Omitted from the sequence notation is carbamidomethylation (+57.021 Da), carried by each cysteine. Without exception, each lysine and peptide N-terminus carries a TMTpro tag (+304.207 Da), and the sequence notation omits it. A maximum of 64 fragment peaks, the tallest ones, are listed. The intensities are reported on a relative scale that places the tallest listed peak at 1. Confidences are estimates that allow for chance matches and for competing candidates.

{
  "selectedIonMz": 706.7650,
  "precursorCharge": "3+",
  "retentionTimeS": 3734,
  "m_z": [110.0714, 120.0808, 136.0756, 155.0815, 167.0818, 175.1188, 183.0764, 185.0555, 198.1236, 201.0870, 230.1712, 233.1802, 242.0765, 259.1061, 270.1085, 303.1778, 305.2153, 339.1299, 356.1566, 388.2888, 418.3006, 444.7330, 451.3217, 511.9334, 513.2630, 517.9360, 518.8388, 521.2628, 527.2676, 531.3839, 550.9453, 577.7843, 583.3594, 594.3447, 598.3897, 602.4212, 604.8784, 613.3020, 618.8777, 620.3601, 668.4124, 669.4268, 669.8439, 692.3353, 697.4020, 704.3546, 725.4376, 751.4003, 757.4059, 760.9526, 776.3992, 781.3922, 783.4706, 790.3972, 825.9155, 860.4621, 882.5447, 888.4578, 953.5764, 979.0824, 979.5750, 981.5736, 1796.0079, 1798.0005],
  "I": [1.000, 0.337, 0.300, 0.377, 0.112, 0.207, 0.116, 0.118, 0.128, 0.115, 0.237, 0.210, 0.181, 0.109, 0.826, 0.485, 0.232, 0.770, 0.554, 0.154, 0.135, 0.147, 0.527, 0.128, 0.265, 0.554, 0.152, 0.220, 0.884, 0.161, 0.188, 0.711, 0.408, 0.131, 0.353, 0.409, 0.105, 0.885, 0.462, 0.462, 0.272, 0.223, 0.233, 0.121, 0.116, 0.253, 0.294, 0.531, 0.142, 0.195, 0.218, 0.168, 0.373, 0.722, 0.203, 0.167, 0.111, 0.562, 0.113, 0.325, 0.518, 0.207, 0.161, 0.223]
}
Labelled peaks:
ion	m/z
y1 +K	451.32
y2 +F	598.39
y3 +A	669.43
y4 +N	783.47
y5 +V	882.54
y6 +A	953.58
b4++	518.84
b5++ +E	583.36
b6++ +A	618.88
b7++ +V	668.41
b8++ +N	725.44
b9++ +A	760.95
Imm-F	120.08
tag ion	305.22
Possible identities:
* GKIEEAVNAFK (secure, 99%)
Mods: only the fixed ones; Molecular formula: C78[13C]21H163N17[15N]6O26; Calculated mass: 2117.2666 Da; Matched intensity: 20%; Backbone bonds with an ion: 7 of 10; From protein: Aspartyl/asparaginyl beta-hydroxylase (ASPH, Q12797); Location: 355-365; Measured neutral mass: 2117.273 Da; Stretches of unproven order: G1-E4

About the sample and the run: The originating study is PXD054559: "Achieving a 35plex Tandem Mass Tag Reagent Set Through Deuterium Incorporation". The specimen is from Homo sapiens. Conditions of this sample: material: cells. The protease here was trypsin. Fragmentation technique: HCD.